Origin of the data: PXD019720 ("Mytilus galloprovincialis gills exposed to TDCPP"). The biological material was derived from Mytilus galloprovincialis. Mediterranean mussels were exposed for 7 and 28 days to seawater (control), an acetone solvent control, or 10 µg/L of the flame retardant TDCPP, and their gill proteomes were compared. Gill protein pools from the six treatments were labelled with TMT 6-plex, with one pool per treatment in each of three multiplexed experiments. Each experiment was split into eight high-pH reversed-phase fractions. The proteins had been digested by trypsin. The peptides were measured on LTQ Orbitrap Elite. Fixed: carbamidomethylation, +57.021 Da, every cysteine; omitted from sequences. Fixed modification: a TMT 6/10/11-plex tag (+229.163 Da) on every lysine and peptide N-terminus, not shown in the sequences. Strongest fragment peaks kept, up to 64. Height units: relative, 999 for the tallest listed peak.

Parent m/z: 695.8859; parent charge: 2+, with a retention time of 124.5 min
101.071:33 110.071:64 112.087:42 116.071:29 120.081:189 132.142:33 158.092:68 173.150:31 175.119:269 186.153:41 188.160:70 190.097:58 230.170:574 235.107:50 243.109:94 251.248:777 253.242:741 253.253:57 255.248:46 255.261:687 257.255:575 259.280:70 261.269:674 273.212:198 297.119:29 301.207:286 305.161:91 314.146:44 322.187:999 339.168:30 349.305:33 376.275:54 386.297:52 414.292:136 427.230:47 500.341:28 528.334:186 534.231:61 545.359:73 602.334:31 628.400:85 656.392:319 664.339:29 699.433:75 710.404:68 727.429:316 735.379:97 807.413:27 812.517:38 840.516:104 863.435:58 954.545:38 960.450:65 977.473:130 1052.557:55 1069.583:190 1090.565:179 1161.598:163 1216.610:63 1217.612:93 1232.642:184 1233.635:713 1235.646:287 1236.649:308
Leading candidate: ALNQALNDFR 0.99
PTMs: only the fixed ones
Molecular formula: C58[13C]4H100N17[15N]O18
Monoisotopic mass: 1389.7568 Da
Precursor mass error: +0.4 ppm
Explained intensity: 45%
Bond coverage: 8 of 9
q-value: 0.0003
Neutral mass: 1389.757 Da
Peak assignments: y1 (175.119), y2 (322.187), y5 (664.339), y6 (735.379), y7 (863.435), y8 (977.473), y9 (1090.565), b1 (301.207), b2 (414.292), b3 (528.334), b4 (656.392), b5 (727.429), b6 (840.516), b8 (1069.583), y1-NH3 (158.092), y2-NH3 (305.161), y4-NH3 (534.231), y8-NH3 (960.450), b5-NH3 (710.404), b8-NH3 (1052.557), a1 (273.212), a2 (386.297), a3 (500.341), a4 (628.400), a5 (699.433), a6 (812.517), internal-NQA (314.146), internal-LNQA (427.230), imm(Q) (101.071), imm(R-NH3) (112.087), imm(F) (120.081), cleaved tag (230.170)